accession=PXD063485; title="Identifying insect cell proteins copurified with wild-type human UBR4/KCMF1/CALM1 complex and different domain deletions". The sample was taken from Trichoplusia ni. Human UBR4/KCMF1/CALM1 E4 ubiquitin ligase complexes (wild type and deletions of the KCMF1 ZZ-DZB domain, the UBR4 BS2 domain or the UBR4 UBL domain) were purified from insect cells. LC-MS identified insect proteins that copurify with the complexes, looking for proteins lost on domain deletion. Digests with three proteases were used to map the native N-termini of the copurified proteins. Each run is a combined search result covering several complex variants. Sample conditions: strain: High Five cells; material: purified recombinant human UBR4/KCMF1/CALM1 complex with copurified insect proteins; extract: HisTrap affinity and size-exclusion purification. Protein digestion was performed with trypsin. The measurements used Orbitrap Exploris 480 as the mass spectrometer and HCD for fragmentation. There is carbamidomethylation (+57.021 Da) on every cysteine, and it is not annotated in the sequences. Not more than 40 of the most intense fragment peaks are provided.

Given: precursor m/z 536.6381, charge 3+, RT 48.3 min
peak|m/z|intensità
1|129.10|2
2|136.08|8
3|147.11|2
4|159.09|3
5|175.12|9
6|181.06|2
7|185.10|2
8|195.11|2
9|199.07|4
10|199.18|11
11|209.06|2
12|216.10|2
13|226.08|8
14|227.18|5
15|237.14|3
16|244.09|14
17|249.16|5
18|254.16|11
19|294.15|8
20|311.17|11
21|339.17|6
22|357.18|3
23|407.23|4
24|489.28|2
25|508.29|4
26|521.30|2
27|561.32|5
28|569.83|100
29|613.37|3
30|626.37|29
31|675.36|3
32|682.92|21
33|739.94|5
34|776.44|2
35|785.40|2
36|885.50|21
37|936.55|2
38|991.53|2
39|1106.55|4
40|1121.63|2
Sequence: ENIIPRPIWQSVR [0.99]
Modified residues: none
Calculated mass: 1606.8944 Da
Error: -1.2 ppm
Explained intensity: 78%
Bond coverage: 9 of 12
Species: Trichoplusia ni
Observed mass: 1606.892 Da
Marked peaks: 175.12 is y1, 489.28 is y4, 675.36 is y5, 885.50 is y7, 521.30 is y8(2+), 569.83 is y9(2+), 626.37 is y10(2+), 682.92 is y11(2+), 739.94 is y12(2+), 244.09 is b2, 357.18 is b3, 1121.63 is y9-NH3, 561.32 is y9-NH3(2+), 226.08 is b2-H2O, 339.17 is b3-H2O, 216.10 is a2, 199.18 is int. II-CO, 227.18 is int. II, 254.16 is int. PR, 159.09 is immonium W